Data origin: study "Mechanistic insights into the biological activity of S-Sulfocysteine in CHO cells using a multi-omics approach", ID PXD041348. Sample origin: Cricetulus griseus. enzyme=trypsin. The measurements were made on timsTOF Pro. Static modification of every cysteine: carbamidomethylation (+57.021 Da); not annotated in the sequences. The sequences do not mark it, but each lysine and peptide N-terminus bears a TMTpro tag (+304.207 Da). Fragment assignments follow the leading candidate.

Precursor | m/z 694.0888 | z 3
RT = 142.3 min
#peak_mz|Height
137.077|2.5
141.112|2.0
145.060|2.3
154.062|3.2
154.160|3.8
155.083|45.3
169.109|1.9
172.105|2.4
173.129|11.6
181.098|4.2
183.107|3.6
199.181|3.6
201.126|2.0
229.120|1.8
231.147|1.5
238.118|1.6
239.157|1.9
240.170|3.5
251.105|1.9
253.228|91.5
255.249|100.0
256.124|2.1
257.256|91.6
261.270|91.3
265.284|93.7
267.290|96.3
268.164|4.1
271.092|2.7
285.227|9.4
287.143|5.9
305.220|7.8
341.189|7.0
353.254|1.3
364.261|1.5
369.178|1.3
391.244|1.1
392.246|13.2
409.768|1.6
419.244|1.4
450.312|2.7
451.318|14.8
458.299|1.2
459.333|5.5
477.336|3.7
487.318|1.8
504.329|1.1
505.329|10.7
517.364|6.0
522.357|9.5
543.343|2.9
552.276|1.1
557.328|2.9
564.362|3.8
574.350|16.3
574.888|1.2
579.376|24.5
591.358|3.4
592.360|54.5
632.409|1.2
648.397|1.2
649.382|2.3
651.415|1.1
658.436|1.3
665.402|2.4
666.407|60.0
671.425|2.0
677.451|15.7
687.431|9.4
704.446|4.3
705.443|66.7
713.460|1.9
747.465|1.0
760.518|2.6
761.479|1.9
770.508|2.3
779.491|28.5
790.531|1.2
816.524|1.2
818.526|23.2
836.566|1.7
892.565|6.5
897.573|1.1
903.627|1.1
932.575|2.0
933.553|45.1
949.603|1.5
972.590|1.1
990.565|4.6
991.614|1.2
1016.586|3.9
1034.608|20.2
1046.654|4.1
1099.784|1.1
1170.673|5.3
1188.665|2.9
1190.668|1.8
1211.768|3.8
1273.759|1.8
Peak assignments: 451.32 y1 +K; 522.36 y2 +A; 579.38 y3 +G; 666.41 y4 +S; 779.49 y5 +L; 949.60 y7 +GI; 1046.65 y8 +P; 574.35 y9++ +T; 392.25 b1 +S; 505.33 b2 +I; 592.36 b3 +S; 705.44 b4 +I; 818.53 b5 +I; 933.55 b6 +D; 1034.61 b7 +T; 1188.67 b9 +PG; 648.40 y4-H2O; 649.38 y4-NH3; 761.48 y5-H2O; 932.58 y7-NH3; 487.32 b2-H2O; 687.43 b4-H2O; 1016.59 b7-H2O; 1170.67 b9-H2O; 477.34 a2; 564.36 a3; 677.45 a4; 790.53 a5; 268.16 PGI internal
Interpretation: SISIIDTPGILSGAK
P(correct): 99%
Modifications: only the fixed ones
Elemental formula: C81[13C]14H164N18[15N]4O28
Intensity explained: 37%
Measured neutral mass: 2079.245 Da